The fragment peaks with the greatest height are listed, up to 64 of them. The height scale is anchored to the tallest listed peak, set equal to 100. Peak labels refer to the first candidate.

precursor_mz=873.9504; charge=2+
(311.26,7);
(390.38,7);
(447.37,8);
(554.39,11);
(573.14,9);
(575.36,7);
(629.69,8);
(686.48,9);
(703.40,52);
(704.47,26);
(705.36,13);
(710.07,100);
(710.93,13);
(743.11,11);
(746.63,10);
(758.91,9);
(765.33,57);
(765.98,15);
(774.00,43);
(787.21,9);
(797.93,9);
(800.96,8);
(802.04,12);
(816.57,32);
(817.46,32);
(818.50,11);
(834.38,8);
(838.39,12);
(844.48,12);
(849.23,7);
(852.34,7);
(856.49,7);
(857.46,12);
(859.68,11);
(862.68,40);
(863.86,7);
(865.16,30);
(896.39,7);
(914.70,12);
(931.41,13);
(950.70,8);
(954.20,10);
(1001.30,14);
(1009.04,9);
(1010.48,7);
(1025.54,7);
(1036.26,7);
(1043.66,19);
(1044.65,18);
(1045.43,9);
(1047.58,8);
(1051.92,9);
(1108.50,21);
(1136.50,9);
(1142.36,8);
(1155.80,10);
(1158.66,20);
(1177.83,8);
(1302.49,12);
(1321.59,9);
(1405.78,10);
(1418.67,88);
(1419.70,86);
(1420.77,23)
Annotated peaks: 311.26 -> b3-H2O; 575.36 -> y5; 686.48 -> b6-H2O or y6-NH3; 703.40 -> y6; 710.07 -> y12(2+); 774.00 -> y13(2+); 816.57 -> y7; 817.46 -> y14(2+); 865.16 -> prec-H2O(2+); 931.41 -> b8; 1025.54 -> y9-H2O; 1043.66 -> y9; 1158.66 -> y10; 1321.59 -> y11; 1418.67 -> y12; 1419.70 -> y12 13C
Candidate: ISQPYDNILQELGEK
ID confidence: 0.99
PTMs: none
Elemental formula: C77H123N19O27
Explained intensity: 48%
Bond coverage: 9 of 14
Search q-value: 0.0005
Order not fixed by the main ion series: N7-I8, E11-K15

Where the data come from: Species in the dataset: Bathymodiolus thermophilus and Bathymodiolus azoricus. Sample conditions: material: gill tissue. For digestion, trypsin was used. Low-resolution MS/MS; allow 0.5 m/z on fragment masses.